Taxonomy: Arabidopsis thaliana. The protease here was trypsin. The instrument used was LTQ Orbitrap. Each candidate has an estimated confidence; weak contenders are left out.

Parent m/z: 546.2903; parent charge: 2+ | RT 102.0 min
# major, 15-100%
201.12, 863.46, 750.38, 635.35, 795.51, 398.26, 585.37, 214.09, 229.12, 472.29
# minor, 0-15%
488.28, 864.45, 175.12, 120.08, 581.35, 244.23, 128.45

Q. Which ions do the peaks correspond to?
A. y1 (175.12) | y4 (488.28) | y5 (635.35) | y6 (750.38) | y7 (863.46) | b2 (229.12) | a2 (201.12) | F immonium (120.08)

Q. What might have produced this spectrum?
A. DIIDFLAER
Posterior probability: 0.99
Could also be: nothing close

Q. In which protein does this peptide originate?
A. Uncharacterized protein (At4g37090, A0A5S9XZC8), residues 91 to 99 (not unique: other genes encoding it, 3).

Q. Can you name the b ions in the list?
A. b2.

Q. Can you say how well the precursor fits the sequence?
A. The m/z should be 546.2902 in theory, so the error is +0.2 ppm.

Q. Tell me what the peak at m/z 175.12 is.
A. That's y1 at m/z 175.12, in other words the last residue (R), charge 1+.